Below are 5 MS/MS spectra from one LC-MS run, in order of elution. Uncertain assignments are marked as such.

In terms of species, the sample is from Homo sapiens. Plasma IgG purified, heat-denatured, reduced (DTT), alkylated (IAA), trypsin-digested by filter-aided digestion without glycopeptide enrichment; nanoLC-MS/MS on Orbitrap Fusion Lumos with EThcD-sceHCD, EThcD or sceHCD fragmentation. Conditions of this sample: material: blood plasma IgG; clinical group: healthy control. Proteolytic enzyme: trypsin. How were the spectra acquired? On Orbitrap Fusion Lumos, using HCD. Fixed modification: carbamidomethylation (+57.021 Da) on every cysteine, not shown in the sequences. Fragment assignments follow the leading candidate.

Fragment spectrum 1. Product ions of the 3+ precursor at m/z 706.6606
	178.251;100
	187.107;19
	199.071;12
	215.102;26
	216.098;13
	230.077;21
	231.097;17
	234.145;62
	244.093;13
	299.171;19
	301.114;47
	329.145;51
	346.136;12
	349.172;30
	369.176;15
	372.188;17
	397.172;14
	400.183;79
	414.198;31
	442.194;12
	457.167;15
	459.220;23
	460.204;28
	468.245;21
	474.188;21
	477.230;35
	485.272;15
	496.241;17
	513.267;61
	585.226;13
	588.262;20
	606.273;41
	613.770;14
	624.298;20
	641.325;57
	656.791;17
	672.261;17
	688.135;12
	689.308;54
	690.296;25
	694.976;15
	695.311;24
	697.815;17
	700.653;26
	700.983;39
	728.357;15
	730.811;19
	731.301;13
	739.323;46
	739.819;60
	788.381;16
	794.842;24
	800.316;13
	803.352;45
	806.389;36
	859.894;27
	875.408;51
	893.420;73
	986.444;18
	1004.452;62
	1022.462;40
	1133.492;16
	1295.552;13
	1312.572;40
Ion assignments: none
Top candidate: unknown
Measured neutral mass: 2116.960 Da

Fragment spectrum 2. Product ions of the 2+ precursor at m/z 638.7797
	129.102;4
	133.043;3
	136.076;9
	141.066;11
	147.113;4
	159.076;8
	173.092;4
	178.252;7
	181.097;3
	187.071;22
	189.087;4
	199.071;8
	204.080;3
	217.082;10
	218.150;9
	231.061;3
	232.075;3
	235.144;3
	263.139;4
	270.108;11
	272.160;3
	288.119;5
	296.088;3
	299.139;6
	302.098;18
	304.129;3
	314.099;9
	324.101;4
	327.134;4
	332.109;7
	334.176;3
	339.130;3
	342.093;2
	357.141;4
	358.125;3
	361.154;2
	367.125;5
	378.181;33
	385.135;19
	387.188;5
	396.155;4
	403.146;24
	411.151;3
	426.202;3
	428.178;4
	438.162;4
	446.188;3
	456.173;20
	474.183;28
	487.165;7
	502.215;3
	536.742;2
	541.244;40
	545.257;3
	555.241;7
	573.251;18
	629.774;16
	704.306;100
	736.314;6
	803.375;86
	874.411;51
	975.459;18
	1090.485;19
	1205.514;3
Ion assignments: none
Top candidate: not identified
Measured neutral mass: 1275.545 Da

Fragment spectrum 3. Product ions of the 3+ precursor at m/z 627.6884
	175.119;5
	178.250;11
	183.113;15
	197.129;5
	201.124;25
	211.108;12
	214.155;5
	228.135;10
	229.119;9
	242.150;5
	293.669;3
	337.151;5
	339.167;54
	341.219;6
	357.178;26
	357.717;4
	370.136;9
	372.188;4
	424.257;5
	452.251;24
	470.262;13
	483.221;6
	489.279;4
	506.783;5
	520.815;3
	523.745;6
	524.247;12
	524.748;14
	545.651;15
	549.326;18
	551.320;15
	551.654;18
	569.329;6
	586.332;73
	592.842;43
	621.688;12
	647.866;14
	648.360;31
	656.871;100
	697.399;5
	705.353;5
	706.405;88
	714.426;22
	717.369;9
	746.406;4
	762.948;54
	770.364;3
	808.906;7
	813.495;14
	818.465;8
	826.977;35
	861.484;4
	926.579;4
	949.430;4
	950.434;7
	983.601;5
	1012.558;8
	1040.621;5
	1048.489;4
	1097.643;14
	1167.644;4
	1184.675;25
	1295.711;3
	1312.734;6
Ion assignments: y1 +R = 175.119 | y5 = 489.279 | y6 +P = 586.332 | y6 2+ = 293.669 | y7 +K = 714.426 | y7 2+ = 357.717 | b2 +VQ = 228.135 | b3 +L = 341.219 | b11 = 1167.644 | y7-NH3 = 697.399 | y13-H2O = 1295.711 | y13-H2O 2+ = 648.360 | y16-H2O 2+ = 818.465 | b2-NH3 = 211.108 | b5-NH3 = 551.320 | precursor-H2O 3+ = 621.688 | internal-GAEV = 357.178 | internal-VQSG = 372.188
Top candidate: VQLVQSGAEVRKPGASVR - likely
Measured neutral mass: 1880.043 Da

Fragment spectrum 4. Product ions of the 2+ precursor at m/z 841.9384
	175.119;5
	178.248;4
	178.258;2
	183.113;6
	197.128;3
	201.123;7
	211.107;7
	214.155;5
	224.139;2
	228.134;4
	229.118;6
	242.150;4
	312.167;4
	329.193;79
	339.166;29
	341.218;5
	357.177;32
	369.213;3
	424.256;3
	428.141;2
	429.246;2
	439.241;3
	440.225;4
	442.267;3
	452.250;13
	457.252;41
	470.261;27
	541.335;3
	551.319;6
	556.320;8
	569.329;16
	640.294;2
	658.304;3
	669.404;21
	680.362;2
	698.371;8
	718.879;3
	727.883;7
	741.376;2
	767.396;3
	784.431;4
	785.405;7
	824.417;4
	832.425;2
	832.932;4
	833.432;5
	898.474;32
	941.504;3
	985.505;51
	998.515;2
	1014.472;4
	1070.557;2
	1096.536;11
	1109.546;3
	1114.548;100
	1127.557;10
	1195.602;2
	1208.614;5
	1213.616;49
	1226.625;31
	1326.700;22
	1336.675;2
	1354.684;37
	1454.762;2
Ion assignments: y1 +R = 175.119 | y3 +PG = 329.193 | y4 +Q = 457.252 | y5 +V = 556.320 | y6 +L = 669.404 | y14 = 1454.762 | y14 2+ = 727.883 | b2 +EV = 229.118 | b10 = 1014.472 | b11 +L = 1127.557 | b12 +V = 1226.625 | b13 +Q = 1354.684 | y3-NH3 = 312.167 | y4-H2O = 439.241 | y4-NH3 = 440.225 | y14-H2O 2+ = 718.879 | b2-H2O = 211.107 | b11-H2O = 1109.546 | b12-H2O = 1208.614 | b13-H2O = 1336.675 | a2 = 201.123 | precursor-H2O 2+ = 832.932 | precursor-NH3 2+ = 833.432 | internal-GGL = 228.134 | internal-LVQ = 341.218
Top candidate: EVKLEES[+27.9949]GGGLVQPGR - long shot
Measured neutral mass: 1681.862 Da

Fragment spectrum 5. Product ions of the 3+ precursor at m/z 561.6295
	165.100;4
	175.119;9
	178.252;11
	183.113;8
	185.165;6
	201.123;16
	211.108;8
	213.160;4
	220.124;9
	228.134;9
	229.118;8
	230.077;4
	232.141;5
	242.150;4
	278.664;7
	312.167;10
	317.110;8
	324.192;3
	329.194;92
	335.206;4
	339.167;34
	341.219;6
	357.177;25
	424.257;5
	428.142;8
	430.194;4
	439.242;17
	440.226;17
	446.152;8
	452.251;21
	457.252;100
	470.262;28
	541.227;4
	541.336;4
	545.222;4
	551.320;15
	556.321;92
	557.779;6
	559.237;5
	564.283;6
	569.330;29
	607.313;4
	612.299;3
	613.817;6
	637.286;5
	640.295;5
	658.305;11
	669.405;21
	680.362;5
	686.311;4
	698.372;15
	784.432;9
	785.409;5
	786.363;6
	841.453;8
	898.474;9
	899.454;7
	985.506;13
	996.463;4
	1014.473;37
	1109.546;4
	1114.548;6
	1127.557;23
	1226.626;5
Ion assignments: y1 +R = 175.119 | y2 +G = 232.141 | y3 +P = 329.194 | y3 2+ = 165.100 | y4 +Q = 457.252 | y5 +V = 556.321 | y5 2+ = 278.664 | y6 +L = 669.405 | y6 2+ = 335.206 | b2 +EV = 229.118 | b10 = 1014.473 | b11 +L = 1127.557 | b11 2+ = 564.283 | b12 +V = 1226.626 | b12 2+ = 613.817 | y3-NH3 = 312.167 | y4-H2O = 439.242 | y4-NH3 = 440.226 | b2-H2O = 211.108 | b10-H2O = 996.463 | b11-H2O = 1109.546 | a2 = 201.123 | internal-LV-CO = 185.165 | internal-LV = 213.160 | internal-VQ = 228.134 | internal-S[+27.9949]GG = 230.077 | internal-LVQ = 341.219
Top candidate: EVKLEES[+27.9949]GGGLVQPGR - long shot
Measured neutral mass: 1681.867 Da